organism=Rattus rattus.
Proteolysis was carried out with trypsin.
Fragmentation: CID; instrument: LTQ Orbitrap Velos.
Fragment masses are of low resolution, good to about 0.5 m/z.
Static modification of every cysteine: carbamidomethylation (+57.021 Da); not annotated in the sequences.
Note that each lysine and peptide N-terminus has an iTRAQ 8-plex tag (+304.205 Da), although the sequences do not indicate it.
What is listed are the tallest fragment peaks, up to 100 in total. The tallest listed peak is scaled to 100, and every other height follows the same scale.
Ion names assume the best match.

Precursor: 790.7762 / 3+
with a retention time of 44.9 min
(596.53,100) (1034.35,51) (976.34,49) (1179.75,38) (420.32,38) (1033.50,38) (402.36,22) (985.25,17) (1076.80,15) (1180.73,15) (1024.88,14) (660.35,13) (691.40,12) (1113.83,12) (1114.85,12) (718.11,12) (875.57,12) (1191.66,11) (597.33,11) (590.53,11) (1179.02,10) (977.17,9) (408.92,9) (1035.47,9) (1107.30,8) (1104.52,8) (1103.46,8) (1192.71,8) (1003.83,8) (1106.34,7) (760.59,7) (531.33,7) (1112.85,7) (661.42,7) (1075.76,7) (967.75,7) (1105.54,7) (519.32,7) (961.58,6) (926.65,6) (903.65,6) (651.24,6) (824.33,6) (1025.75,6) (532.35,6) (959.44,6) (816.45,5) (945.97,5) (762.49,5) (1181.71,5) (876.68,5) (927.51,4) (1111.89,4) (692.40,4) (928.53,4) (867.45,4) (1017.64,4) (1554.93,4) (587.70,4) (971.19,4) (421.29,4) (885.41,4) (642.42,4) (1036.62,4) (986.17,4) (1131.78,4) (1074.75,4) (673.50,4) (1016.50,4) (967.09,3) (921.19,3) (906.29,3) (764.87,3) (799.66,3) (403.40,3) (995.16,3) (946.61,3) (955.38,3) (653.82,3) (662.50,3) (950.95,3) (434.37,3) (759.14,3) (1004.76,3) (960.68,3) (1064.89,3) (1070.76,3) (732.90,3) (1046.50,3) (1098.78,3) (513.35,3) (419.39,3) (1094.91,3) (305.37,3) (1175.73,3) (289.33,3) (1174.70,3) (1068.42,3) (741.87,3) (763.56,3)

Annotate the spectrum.
289.33 y3 +GGR, 402.36 y4 +I, 531.33 y5 +E, 660.35 y6 +E, 816.45 y7 +R, 408.92 y7 2+, 1191.66 y10 +VFE, 596.53 y10 2+, 653.82 y11 2+ +D, 926.65 y13 2+ +KI, 976.34 y14 2+ +V, 420.32 b1 +D, 519.32 b2 +V, 1064.89 b4 +KI, 1179.75 b5 +D, 590.53 b5 2+, 1554.93 b8 +VFE, 985.25 b11 2+ +REE, 1098.78 b14 2+ +IGG, 513.35 y5-H2O, 403.40 y4 isotope, 421.29 b1 isotope, 661.42 y6 isotope, 1180.73 b5 isotope, 1192.71 y10 isotope

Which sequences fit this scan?
DVKIDVFEREEIGGR
Confidence: 0.99

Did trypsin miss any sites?
2 missed, following K3 and R9.

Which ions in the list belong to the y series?
y3, y4, y5, y6, y7, y10, y11, y13 and y14.